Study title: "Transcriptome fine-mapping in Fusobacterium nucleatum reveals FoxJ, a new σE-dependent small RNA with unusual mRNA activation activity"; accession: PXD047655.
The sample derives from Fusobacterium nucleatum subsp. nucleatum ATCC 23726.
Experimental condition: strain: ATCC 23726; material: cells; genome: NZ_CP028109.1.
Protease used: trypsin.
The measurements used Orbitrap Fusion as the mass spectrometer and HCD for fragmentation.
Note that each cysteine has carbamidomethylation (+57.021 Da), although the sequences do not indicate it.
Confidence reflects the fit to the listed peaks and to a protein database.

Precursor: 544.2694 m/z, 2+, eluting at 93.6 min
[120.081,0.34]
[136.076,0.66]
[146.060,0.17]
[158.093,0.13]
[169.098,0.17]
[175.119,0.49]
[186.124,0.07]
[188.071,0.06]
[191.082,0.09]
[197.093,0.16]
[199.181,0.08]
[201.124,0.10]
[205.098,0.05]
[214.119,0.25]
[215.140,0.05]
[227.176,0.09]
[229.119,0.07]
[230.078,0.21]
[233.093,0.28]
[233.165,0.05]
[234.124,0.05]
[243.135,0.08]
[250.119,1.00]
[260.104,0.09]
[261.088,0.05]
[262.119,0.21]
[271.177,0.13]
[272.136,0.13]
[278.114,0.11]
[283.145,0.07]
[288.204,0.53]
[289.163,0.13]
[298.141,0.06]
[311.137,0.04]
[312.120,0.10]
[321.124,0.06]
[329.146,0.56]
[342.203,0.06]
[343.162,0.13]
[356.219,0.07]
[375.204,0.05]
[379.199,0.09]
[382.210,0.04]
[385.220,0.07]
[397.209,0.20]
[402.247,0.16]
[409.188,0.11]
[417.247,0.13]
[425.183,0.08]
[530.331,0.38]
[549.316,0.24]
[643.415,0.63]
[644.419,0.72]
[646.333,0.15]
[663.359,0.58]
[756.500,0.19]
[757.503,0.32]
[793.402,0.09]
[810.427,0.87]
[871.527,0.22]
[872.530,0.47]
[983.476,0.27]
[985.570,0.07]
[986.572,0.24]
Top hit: NYFNFLNR
Posterior probability: 0.99
Molecular formula: C51H70N14O13 | Monoisotopic mass: 1086.5247 Da | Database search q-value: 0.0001 | Protein: Hydrolase, alpha/beta domain protein (HMPREF0397_0973, D5RCN8) | Protein's organism: Fusobacterium nucleatum | Residues whose order the peaks leave open: N1-Y2
Peak assignments:
[120.081,0.34] imm F
[136.076,0.66] imm Y
[146.060,0.17] unassigned
[158.093,0.13] y1-17
[169.098,0.17] unassigned
[175.119,0.49] y1
[186.124,0.07] unassigned
[188.071,0.06] unassigned
[191.082,0.09] unassigned
[197.093,0.16] unassigned
[199.181,0.08] unassigned
[201.124,0.10] unassigned
[205.098,0.05] unassigned
[214.119,0.25] unassigned
[215.140,0.05] unassigned
[227.176,0.09] unassigned
[229.119,0.07] unassigned
[230.078,0.21] unassigned
[233.093,0.28] unassigned
[233.165,0.05] unassigned
[234.124,0.05] int FN-28
[243.135,0.08] unassigned
[250.119,1.00] a2
[260.104,0.09] b2-18
[261.088,0.05] b2-17
[262.119,0.21] int FN
[271.177,0.13] unassigned
[272.136,0.13] y2-17
[278.114,0.11] b2
[283.145,0.07] int YF-28
[288.204,0.53] unassigned
[289.163,0.13] y2
[298.141,0.06] unassigned
[311.137,0.04] int YF
[312.120,0.10] unassigned
[321.124,0.06] unassigned
[329.146,0.56] unassigned
[342.203,0.06] unassigned
[343.162,0.13] unassigned
[356.219,0.07] unassigned
[375.204,0.05] int NFL
[379.199,0.09] unassigned
[382.210,0.04] unassigned
[385.220,0.07] y3-17
[397.209,0.20] unassigned
[402.247,0.16] y3
[409.188,0.11] int FNF
[417.247,0.13] unassigned
[425.183,0.08] b3
[530.331,0.38] unassigned
[549.316,0.24] y4
[643.415,0.63] unassigned
[644.419,0.72] unassigned
[646.333,0.15] y5-17
[663.359,0.58] y5
[756.500,0.19] unassigned
[757.503,0.32] unassigned
[793.402,0.09] y6-17
[810.427,0.87] y6
[871.527,0.22] unassigned
[872.530,0.47] unassigned
[983.476,0.27] unassigned
[985.570,0.07] unassigned
[986.572,0.24] unassigned